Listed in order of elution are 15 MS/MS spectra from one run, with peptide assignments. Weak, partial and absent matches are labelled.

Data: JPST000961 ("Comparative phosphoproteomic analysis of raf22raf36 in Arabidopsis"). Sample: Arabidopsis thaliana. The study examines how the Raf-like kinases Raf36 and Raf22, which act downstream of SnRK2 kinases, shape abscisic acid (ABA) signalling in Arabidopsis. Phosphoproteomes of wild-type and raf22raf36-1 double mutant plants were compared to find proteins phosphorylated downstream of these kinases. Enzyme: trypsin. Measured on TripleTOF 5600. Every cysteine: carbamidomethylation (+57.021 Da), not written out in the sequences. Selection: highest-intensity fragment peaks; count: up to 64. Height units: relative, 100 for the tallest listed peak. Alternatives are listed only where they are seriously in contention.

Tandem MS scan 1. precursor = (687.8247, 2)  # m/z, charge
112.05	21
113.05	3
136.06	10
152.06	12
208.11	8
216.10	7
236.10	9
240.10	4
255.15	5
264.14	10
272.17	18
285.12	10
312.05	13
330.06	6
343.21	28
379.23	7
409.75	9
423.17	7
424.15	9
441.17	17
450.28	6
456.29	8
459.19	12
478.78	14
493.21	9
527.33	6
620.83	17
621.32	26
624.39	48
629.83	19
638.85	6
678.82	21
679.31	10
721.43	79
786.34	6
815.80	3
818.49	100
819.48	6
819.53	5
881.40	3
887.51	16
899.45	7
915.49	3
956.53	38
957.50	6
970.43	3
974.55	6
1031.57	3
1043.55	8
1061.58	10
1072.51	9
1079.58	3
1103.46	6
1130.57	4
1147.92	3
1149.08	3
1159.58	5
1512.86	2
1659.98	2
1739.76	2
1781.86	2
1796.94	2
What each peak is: [(272.17, "y2"), (343.21, "y3"), (456.29, "y4"), (527.33, "y5"), (624.39, "y6"), (721.43, "y7"), (818.49, "y8"), (409.75, "y8^2+"), (1072.51, "y10"), (216.10, "b2"), (1103.46, "b11"), (255.15, "y2-17"), (887.51, "y9-98"), (974.55, "y10-98"), (1061.58, "y11-98"), (285.12, "b3-18"), (459.19, "b5-98"), (678.82, "parent-18^2+"), (679.31, "parent-17^2+"), (379.23, "int(PPAL)")]
Possible peptides:
1. QSSSS[+79.9663]PPPALAPR	0.95
Calculated monoisotopic mass: 1373.6340 Da

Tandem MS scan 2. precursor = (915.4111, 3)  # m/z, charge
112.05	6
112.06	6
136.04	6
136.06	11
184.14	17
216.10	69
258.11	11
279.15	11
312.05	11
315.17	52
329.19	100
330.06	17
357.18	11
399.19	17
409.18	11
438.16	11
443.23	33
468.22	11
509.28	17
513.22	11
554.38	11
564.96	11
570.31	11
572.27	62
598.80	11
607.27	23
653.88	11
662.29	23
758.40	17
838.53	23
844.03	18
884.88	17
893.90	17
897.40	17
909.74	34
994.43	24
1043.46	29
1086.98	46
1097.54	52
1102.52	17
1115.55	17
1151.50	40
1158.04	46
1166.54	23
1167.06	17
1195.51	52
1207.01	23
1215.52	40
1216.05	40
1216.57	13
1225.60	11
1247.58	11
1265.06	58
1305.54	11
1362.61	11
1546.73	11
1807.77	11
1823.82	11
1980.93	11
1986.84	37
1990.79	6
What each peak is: [(329.19, "y3"), (607.27, "y5"), (1195.51, "y11"), (662.29, "y12^2+"), (1986.84, "y18"), (1043.46, "y19^2+"), (1086.98, "y20^2+"), (1151.50, "y21^2+"), (1215.52, "y22^2+"), (1265.06, "y23^2+"), (216.10, "b2"), (315.17, "b3"), (443.23, "b4"), (572.27, "b5"), (509.28, "y5-98"), (1097.54, "y11-98"), (1225.60, "y12-98"), (884.88, "y16-17^2+"), (1102.52, "y21-98^2+"), (1166.54, "y22-98^2+"), (1207.01, "y22-17^2+"), (1305.54, "b12-17"), (909.74, "parent-17^3+"), (357.18, "int(VQE)")]
Possible peptides:
1. SQVQESVSNDTM[+15.9949]VKPDSSTTPT[+79.9663]PGR	0.85
2. other	0.15
Calculated monoisotopic mass: 2743.2008 Da | From protein: Phototropin-2 (PHOT2, P93025) | Residues: 284-308

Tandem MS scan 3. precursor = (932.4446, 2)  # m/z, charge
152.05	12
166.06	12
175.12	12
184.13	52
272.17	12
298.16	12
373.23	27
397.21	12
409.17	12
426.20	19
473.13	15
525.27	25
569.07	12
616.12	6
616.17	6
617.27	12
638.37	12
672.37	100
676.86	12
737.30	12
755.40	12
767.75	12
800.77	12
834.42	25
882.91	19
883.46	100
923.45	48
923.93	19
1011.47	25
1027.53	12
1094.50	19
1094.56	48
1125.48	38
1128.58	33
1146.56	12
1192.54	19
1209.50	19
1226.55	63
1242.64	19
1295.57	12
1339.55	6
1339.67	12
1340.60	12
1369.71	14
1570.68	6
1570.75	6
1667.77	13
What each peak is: [(175.12, "y1"), (272.17, "y2"), (672.37, "y6"), (1011.47, "y9"), (1125.48, "y10"), (1226.55, "y11"), (1667.77, "y15"), (882.91, "y16^2+"), (397.21, "b4"), (525.27, "b5"), (1192.54, "b11"), (755.40, "y7-98"), (1027.53, "y10-98"), (1128.58, "y11-98"), (1209.50, "y11-17"), (1369.71, "y13-98"), (1094.56, "b11-98"), (883.46, "parent-98^2+"), (923.45, "parent-18^2+"), (923.93, "parent-17^2+"), (426.20, "int(PEAQ)")]
Possible peptides:
1. VPEAQITNSAT[+79.9663]PTTTPR	0.95
Calculated monoisotopic mass: 1862.8775 Da

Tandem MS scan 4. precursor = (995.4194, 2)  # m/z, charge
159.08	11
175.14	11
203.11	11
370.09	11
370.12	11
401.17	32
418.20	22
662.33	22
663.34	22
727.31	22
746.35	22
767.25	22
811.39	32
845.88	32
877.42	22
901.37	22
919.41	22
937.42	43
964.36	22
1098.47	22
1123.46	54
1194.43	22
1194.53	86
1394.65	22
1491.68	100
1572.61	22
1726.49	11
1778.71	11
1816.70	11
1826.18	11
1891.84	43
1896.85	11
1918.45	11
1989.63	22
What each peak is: [(418.20, "y4"), (662.33, "y6"), (877.42, "y8"), (1194.53, "y11"), (1394.65, "y13"), (1491.68, "y14"), (746.35, "y14^2+"), (1572.61, "b14"), (845.88, "y16-17^2+"), (401.17, "b4-98"), (964.36, "b9-18")]
Possible peptides:
1. T[+79.9663]TSEPSLADMTNPFGGER	0.35
2. TT[+79.9663]SEPSLADMTNPFGGER	0.30
3. TTS[+79.9663]EPSLADMTNPFGGER	0.25
The doubt is over which residue is modified.

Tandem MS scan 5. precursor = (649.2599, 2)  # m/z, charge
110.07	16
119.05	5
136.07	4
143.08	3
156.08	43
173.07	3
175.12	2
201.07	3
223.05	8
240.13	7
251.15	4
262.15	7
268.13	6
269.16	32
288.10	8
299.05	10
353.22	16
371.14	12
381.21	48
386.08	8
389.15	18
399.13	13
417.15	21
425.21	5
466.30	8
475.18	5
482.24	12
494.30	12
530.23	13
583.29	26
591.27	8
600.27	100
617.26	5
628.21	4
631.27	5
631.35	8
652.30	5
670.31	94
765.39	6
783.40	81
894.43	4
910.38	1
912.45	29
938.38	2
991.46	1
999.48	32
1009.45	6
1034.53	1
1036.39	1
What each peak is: [(175.12, "y1"), (262.15, "y2"), (425.21, "y3"), (482.24, "y4"), (583.29, "y5"), (670.31, "y6"), (783.40, "y7"), (912.45, "y8"), (999.48, "y9"), (299.05, "b2"), (386.08, "b3"), (628.21, "b5"), (652.30, "y6-18"), (765.39, "y7-18"), (894.43, "y8-18"), (201.07, "b2-98"), (288.10, "b3-98"), (417.15, "b4-98"), (530.23, "b5-98"), (617.26, "b6-98"), (938.38, "b9-98"), (600.27, "parent-98^2+"), (136.07, "immonium Y")]
Possible peptides:
1. S[+79.9663]MSELSTGYSR	0.99
Calculated monoisotopic mass: 1296.5057 Da | From protein: Alkaline/neutral invertase CINV1 (CINV1, Q9LQF2) | Residues: 44-54

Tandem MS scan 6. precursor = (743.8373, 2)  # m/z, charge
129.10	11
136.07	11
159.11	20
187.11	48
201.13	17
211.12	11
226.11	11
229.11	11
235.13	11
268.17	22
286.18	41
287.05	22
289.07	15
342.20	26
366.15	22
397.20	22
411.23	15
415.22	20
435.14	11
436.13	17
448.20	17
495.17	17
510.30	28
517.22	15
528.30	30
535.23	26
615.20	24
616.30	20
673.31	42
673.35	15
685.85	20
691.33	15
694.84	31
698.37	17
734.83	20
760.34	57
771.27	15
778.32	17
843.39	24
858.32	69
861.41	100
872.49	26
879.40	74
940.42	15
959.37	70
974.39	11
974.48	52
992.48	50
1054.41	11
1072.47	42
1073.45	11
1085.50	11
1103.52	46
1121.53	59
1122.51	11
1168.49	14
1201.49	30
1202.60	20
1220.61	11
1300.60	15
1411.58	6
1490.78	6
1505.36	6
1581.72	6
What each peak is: [(448.20, "y4"), (615.20, "y5"), (858.32, "y8"), (959.37, "y9"), (1072.47, "y10"), (1201.49, "y11"), (187.11, "b2"), (286.18, "b3"), (415.22, "b4"), (528.30, "b5"), (872.49, "b9"), (129.10, "y1-18"), (517.22, "y5-98"), (616.30, "y6-98"), (673.31, "y7-98"), (760.34, "y8-98"), (861.41, "y9-98"), (974.48, "y10-98"), (1103.52, "y11-98"), (1202.60, "y12-98"), (268.17, "b3-18"), (397.20, "b4-18"), (510.30, "b5-18"), (698.37, "b7-18"), (159.11, "a2"), (694.84, "parent-98^2+"), (734.83, "parent-18^2+"), (342.20, "int(VEL)")]
Possible peptides:
1. SVVELTSGVS[+79.9663]EDGK	0.98
Calculated monoisotopic mass: 1485.6600 Da

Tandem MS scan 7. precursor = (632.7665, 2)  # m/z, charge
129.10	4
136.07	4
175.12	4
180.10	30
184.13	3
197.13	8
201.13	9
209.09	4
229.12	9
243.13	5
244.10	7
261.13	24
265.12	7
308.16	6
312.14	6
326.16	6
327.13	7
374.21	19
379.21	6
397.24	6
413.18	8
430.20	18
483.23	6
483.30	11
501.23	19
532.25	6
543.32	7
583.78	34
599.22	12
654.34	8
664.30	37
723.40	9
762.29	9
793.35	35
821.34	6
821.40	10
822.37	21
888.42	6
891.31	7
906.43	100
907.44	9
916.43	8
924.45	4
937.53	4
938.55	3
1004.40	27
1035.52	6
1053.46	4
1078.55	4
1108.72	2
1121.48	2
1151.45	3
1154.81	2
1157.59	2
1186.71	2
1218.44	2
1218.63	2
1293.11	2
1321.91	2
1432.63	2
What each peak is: [(175.12, "y1"), (599.22, "y5"), (762.29, "y6"), (891.31, "y7"), (1004.40, "y8"), (1151.45, "y9"), (261.13, "b2"), (374.21, "b3"), (430.20, "y4-98"), (501.23, "y5-98"), (664.30, "y6-98"), (793.35, "y7-98"), (906.43, "y8-98"), (1053.46, "y9-98"), (197.13, "b2-64"), (583.78, "parent-98^2+")]
Possible peptides:
1. LM[+15.9949]LEYAGS[+79.9663]ER	0.99
Calculated monoisotopic mass: 1263.5207 Da

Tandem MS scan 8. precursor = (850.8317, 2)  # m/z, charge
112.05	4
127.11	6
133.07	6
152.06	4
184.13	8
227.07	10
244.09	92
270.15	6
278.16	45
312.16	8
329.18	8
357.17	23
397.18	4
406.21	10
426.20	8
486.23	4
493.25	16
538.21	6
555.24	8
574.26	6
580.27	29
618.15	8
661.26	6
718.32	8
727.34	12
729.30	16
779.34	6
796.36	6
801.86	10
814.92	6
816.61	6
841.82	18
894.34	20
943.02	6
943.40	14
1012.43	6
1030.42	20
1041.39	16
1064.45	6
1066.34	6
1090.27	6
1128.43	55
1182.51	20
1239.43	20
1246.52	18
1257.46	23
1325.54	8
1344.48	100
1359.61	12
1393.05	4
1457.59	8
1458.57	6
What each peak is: [(278.16, "y2"), (406.21, "y3"), (493.25, "y4"), (580.27, "y5"), (727.34, "y6"), (894.34, "y7"), (1041.39, "y8"), (1128.43, "y9"), (1257.46, "y10"), (1344.48, "y11"), (1457.59, "y12"), (729.30, "y12^2+"), (244.09, "b2"), (357.17, "b3"), (796.36, "y7-98"), (943.40, "y8-98"), (1030.42, "y9-98"), (1239.43, "y10-18"), (1246.52, "y11-98"), (1359.61, "y12-98"), (227.07, "b2-17"), (426.20, "b4-18"), (555.24, "b5-18"), (1325.54, "b12-98"), (329.18, "a3"), (841.82, "parent-18^2+")]
Possible peptides:
1. DQLSESM[+15.9949]S[+79.9663]FSSQMK	0.98
Calculated monoisotopic mass: 1699.6471 Da

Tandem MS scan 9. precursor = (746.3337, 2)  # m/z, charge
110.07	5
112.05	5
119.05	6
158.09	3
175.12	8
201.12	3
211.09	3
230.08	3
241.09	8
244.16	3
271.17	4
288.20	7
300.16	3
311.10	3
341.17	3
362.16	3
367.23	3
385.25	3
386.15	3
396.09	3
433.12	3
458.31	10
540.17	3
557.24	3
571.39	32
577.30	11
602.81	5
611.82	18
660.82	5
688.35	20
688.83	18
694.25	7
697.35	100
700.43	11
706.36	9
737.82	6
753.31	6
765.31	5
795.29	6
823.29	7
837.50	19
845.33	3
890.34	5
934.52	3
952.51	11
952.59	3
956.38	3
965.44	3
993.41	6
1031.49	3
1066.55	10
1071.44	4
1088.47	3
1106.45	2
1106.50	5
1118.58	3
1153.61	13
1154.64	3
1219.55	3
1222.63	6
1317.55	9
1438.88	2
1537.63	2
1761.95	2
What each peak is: [(175.12, "y1"), (288.20, "y2"), (458.31, "y4"), (571.39, "y5"), (700.43, "y6"), (837.50, "y7"), (952.51, "y8"), (1066.55, "y9"), (1153.61, "y10"), (577.30, "y10^2+"), (1317.55, "b12"), (158.09, "y1-17"), (271.17, "y2-17"), (934.52, "y8-18"), (1222.63, "y11-98"), (611.82, "y11-98^2+"), (694.25, "b7-98"), (823.29, "b8-98"), (993.41, "b10-98"), (1106.50, "b11-98"), (1219.55, "b12-98"), (697.35, "parent-98^2+"), (737.82, "parent-17^2+"), (230.08, "int(ND)"), (300.16, "int(ELG)"), (110.07, "immonium H")]
Possible peptides:
1. GNS[+79.9663]SNDHELGILR	0.99
Calculated monoisotopic mass: 1490.6515 Da

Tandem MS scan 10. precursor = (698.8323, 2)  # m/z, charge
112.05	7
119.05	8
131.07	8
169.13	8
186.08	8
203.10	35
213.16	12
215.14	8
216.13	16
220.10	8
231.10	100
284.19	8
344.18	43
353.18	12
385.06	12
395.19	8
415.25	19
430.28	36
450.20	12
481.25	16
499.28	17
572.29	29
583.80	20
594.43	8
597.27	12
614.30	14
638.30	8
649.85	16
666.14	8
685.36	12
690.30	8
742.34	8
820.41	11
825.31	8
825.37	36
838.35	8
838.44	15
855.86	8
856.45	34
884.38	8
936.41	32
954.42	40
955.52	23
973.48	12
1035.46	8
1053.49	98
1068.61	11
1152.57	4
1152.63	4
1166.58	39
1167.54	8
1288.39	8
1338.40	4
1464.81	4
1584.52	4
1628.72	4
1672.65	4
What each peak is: [(597.27, "y5"), (825.37, "y7"), (954.42, "y8"), (1053.49, "y9"), (1166.58, "y10"), (583.80, "y10^2+"), (231.10, "b2"), (344.18, "b3"), (572.29, "b5"), (685.36, "b6"), (216.13, "y2-18"), (499.28, "y5-98"), (856.45, "y8-98"), (936.41, "y8-18"), (955.52, "y9-98"), (1035.46, "y9-18"), (1068.61, "y10-98"), (1152.57, "b11-98"), (203.10, "a2"), (649.85, "parent-98^2+"), (213.16, "int(IV)")]
Possible peptides:
1. TEIVELDS[+79.9663]PVSK	0.80
2. TEIVELDSPVS[+79.9663]K	0.15
The doubt is over which residue is modified.

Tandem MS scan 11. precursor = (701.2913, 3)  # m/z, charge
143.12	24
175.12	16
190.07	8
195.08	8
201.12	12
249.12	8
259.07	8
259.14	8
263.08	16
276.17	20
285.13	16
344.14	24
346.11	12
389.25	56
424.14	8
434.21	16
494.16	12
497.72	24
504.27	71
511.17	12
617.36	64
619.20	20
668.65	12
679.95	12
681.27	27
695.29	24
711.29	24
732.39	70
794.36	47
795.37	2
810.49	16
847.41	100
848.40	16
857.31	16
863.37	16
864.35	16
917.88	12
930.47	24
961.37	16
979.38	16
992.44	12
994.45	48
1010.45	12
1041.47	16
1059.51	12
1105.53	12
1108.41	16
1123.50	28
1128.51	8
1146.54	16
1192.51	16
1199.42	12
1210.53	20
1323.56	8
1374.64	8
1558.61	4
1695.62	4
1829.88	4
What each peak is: [(175.12, "y1"), (276.17, "y2"), (389.25, "y3"), (504.27, "y4"), (617.36, "y5"), (732.39, "y6"), (847.41, "y7"), (994.45, "y8"), (497.72, "y8^2+"), (1123.50, "y9"), (1210.53, "y10"), (979.38, "b9"), (1108.41, "b10"), (857.31, "b15^2+"), (259.14, "y2-17"), (1192.51, "y10-18"), (434.21, "b5-98"), (681.27, "b7-98"), (794.36, "b8-98"), (961.37, "b9-18"), (1010.45, "b10-98"), (1695.62, "b15-18"), (143.12, "a2"), (679.95, "parent-64^3+"), (695.29, "parent-18^3+"), (201.12, "int(SL)"), (344.14, "int(DDL)")]
Possible peptides:
1. AVGS[+79.9663]HCSLSEM[+15.9949]DDLDLTR	0.85
2. AVGSHCS[+79.9663]LSEM[+15.9949]DDLDLTR	0.15
The doubt is over which residue is modified.
Calculated monoisotopic mass: 2100.8493 Da | From protein: Alkaline/neutral invertase CINV1 (CINV1, Q9LQF2) | Residues: 8-25

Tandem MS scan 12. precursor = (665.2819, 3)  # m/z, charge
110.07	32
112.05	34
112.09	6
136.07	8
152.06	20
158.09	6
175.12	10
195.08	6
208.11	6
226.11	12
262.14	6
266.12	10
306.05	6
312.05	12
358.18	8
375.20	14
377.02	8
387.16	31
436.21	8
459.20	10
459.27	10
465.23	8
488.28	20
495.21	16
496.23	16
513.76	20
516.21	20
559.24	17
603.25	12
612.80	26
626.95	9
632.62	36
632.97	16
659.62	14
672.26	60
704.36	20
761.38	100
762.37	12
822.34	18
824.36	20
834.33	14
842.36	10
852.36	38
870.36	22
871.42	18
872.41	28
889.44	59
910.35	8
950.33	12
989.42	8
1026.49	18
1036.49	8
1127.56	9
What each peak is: [(175.12, "y1"), (375.20, "y3"), (488.28, "y4"), (704.36, "y6"), (761.38, "y7"), (889.44, "y8"), (1026.49, "y9"), (513.76, "y9^2+"), (1127.56, "y10"), (612.80, "y11^2+"), (387.16, "b3"), (516.21, "b4"), (603.25, "b5"), (910.35, "b16^2+"), (158.09, "y1-17"), (358.18, "y3-17"), (871.42, "y8-18"), (872.41, "y8-17"), (436.21, "y8-18^2+"), (672.26, "b6-98"), (870.36, "b8-98"), (950.33, "b8-18"), (632.62, "parent-98^3+"), (110.07, "immonium H"), (112.09, "immonium R-17")]
Possible peptides:
1. RDDESS[+79.9663]PTHQGSELAER	0.95
Calculated monoisotopic mass: 1992.8174 Da

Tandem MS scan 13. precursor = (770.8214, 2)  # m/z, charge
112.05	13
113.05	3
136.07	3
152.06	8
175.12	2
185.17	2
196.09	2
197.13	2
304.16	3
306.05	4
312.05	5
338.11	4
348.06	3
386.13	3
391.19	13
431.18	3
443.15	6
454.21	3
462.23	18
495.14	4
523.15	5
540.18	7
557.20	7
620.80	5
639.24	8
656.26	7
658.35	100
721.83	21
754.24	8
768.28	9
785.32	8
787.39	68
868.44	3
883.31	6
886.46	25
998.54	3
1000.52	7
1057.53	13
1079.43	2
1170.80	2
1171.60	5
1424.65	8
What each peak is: [(175.12, "y1"), (304.16, "y2"), (391.19, "y3"), (462.23, "y4"), (658.35, "y6"), (787.39, "y7"), (886.46, "y8"), (1000.52, "y9"), (1057.53, "y10"), (754.24, "b7"), (868.44, "y8-18"), (620.80, "y12-98^2+"), (386.13, "b4-98"), (443.15, "b5-98"), (557.20, "b6-98"), (656.26, "b7-98"), (785.32, "b8-98"), (721.83, "parent-98^2+"), (197.13, "int(PV)")]
Possible peptides:
1. SDS[+79.9663]NGNVEPVASER	0.70
2. S[+79.9663]DSNGNVEPVASER	0.20
The doubt is over which residue is modified.
From protein: Protein kinase superfamily protein (At4g24100, A0A1P8B4A5) | Residues: 668-681

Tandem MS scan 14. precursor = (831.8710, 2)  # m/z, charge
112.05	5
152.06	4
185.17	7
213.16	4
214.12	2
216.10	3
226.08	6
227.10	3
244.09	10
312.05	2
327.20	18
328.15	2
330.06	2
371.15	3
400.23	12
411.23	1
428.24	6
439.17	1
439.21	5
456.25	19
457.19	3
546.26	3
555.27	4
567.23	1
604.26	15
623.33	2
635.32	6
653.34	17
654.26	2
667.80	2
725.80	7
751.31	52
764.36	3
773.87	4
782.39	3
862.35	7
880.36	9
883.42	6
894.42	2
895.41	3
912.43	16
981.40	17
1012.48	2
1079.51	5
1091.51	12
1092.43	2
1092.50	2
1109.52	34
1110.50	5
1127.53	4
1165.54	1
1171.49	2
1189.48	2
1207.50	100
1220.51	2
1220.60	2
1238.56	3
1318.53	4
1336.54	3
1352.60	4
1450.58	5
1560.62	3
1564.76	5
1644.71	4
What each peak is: [(400.23, "y3"), (567.23, "y4"), (654.26, "y5"), (751.31, "y6"), (880.36, "y7"), (981.40, "y8"), (1207.50, "y10"), (604.26, "y10^2+"), (1336.54, "y11"), (1450.58, "y12"), (725.80, "y12^2+"), (213.16, "b2"), (327.20, "b3"), (456.25, "b4"), (912.43, "b8"), (653.34, "y6-98"), (782.39, "y7-98"), (862.35, "y7-18"), (883.42, "y8-98"), (1012.48, "y9-98"), (1092.43, "y9-18"), (1109.52, "y10-98"), (1189.48, "y10-18"), (555.27, "y10-98^2+"), (1238.56, "y11-98"), (1318.53, "y11-18"), (1352.60, "y12-98"), (439.21, "b4-17"), (894.42, "b8-18"), (895.41, "b8-17"), (1079.51, "b10-17"), (1165.54, "b11-98"), (185.17, "a2"), (216.10, "int(NE-28)"), (244.09, "int(NE)"), (328.15, "int(PET)"), (457.19, "int(EPET)")]
Possible peptides:
1. LVNEPETEPSS[+79.9663]PQR	0.98
Calculated monoisotopic mass: 1661.7298 Da

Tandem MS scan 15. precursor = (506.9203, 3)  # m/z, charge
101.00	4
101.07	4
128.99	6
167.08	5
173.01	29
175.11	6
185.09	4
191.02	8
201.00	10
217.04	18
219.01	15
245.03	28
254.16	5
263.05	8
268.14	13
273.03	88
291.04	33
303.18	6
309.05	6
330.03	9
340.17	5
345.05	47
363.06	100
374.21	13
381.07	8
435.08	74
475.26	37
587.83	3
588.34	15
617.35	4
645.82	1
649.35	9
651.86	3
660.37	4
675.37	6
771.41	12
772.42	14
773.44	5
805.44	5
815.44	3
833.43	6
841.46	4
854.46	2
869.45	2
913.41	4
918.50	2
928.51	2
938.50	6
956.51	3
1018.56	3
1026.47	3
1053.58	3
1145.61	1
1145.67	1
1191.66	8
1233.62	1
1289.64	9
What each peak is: [(303.18, "y2"), (374.21, "y3"), (475.26, "y4"), (588.34, "y5"), (675.37, "y6"), (772.42, "y7"), (1289.64, "y11"), (841.46, "y8-98"), (938.50, "y9-98"), (1191.66, "y11-98"), (660.37, "y12-98^2+"), (649.35, "b6-98"), (833.43, "b8-98"), (1026.47, "b9-18")]
Possible peptides:
1. TQRPPS[+79.9663]PSLTAQR	0.90
2. T[+79.9663]QRPPSPSLTAQR	0.10
The doubt is over which residue is modified.
Calculated monoisotopic mass: 1517.7352 Da